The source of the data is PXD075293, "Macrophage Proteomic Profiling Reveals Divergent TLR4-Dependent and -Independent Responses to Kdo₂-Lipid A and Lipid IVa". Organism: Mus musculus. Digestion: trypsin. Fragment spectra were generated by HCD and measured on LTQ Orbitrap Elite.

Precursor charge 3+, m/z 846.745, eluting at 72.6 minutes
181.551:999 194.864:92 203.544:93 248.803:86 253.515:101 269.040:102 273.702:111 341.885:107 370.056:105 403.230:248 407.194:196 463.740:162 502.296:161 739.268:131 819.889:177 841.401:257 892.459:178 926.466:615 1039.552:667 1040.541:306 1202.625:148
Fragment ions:
y4	403.230
y5 +V	502.296
y8 +DFQ	892.459
b7++	407.194
b8 +I	926.466
b8++	463.740
b9 +I	1039.552
b10 +Y	1202.625
Proposed peptides:
1. (+57.02)-TSRPENAIIYSNNEDFQVGQAK, 0.25
2. TSRPE(+57.02)NAIIYSNNEDFQVGQAK, 0.10